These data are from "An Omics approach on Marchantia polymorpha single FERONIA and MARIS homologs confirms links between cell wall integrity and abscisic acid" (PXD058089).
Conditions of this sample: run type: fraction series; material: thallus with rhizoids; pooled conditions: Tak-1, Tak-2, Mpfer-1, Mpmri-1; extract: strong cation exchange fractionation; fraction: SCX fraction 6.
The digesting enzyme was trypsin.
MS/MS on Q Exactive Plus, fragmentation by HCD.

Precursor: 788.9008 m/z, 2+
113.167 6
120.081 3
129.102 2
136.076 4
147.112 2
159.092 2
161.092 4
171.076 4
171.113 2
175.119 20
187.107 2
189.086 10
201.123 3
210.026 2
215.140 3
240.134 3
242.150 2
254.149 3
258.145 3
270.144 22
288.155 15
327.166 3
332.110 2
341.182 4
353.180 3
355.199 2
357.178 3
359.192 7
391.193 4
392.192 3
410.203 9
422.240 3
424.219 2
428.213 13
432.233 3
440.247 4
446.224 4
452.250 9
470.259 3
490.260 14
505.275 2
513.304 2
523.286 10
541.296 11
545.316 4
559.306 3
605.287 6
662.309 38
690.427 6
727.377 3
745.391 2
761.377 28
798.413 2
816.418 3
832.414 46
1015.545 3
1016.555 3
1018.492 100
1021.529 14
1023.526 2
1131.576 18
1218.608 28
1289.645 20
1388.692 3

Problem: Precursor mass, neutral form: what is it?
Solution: 1575.787 Da, which is the difference m/z − 1.00728 multiplied by 2.

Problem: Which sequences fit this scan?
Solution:
  TSVASIWAVGDVTDR 0.99

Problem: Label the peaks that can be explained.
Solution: 159.092: Imm-W, 161.092: a2, 171.076: b2-H2O, 171.113: internal-VA, 175.119: y1, 187.107: internal-SV, 189.086: b2, 201.123: internal-SI, 240.134: internal-SVA-H2O, 258.145: internal-SVA, 270.144: b3-H2O, 288.155: b3, 341.182: b4-H2O, 359.192: b4, 391.193: y3, 428.213: b5-H2O, 446.224: b5, 490.260: y4, 541.296: b6-H2O, 559.306: b6, 605.287: y5, 662.309: y6, 727.377: b7-H2O, 745.391: b7, 761.377: y7, 798.413: b8-H2O, 816.418: b8, 832.414: y8, 1018.492: y9, 1131.576: y10, 1218.608: y11, 1289.645: y12

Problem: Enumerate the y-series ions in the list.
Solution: y1, y3, y4, y5, y6, y7, y8, y9, y10, y11 and y12.